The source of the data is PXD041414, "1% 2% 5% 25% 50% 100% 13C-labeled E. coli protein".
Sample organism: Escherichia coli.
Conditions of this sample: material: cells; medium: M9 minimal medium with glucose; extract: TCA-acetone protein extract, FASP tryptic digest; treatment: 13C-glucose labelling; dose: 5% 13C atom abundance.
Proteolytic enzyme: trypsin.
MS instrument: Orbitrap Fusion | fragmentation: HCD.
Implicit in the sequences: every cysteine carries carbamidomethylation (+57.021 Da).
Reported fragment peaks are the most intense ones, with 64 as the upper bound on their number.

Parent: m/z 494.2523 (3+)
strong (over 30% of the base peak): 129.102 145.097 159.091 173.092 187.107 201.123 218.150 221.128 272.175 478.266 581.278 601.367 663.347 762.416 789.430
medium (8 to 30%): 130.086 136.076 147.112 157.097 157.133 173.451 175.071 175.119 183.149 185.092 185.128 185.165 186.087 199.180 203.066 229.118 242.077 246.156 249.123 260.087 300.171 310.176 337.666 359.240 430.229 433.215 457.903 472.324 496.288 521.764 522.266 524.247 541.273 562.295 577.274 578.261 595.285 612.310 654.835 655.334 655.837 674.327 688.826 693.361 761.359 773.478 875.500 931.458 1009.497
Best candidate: TAWLLEHEAPDAK
Estimated probability: 90%
Monoisotopic mass: 1479.7358 Da
Intensity explained: 29%
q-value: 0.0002
Protein match: Glutamate racemase (murI, P63633)
Species: Escherichia coli
Order not fixed by the main ion series: T1-A2, W3-L4, L5-A9, P10-D11
Interpreted peaks:
147.112	y1
218.150	y2
430.229	y4
1009.497	y9
654.835	y11^2
173.092	b2
129.102	y1-H2O
130.086	y1-NH3
201.123	y2-NH3
145.097	a2
159.091	imm(W)
655.334	y11^2 13C
655.837	y11^2 13C2